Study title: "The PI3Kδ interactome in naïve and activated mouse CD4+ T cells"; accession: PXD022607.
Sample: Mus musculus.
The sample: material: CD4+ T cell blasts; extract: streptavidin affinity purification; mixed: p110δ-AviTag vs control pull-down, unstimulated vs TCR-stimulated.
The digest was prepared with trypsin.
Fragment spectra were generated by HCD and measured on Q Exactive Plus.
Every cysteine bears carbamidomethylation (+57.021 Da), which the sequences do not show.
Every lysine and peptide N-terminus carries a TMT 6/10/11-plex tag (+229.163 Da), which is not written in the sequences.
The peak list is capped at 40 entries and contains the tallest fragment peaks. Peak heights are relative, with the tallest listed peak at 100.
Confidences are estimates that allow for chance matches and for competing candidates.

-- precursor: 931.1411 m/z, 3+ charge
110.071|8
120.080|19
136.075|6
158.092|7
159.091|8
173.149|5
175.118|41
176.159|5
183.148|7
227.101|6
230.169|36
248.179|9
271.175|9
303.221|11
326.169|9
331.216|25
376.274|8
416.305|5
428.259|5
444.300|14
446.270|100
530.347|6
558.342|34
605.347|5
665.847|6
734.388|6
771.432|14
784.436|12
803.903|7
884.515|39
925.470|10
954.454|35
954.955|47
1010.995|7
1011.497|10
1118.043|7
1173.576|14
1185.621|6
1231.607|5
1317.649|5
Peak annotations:
y(1) +R 175.118
y(4) +GTL 446.270
y(7) +PLD 771.432
y(8) +L 884.515
y(10) +WD 1185.621
b(1) +T 331.216
b(2) +L 444.300
b(3) +N 558.342
b(5) +PE 784.436
b(9)++ 665.847
b(11)++ +FE 803.903
b(13)++ +WD 954.454
b(14)++ +L 1010.995
b(17)++ +PLD 1173.576
y(1)-NH3 158.092
y(2)-NH3 271.175
y(4)-H2O 428.259
a(1) 303.221
a(2) 416.305
a(3) 530.347
parent-NH3+++ 925.470
int. PE 227.101
int. DLP 326.169
immonium F 120.080
immonium W 159.091
intact tag 230.169
b(13)++ M+1 954.955
b(14)++ M+1 1011.497
Suggested sequence: TLNPEFNERFEWDLPLDGTLR
Posterior probability: 99%
Error: -5.9 ppm
Share of listed intensity explained: 88%
Cleavages seen: 10 of 20
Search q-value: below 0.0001
Protein: Extended synaptotagmin-1 (Esyt1, Q3U7R1)
Position in protein: 1020-1040
Species: Mus musculus
Observed mass: 2790.401 Da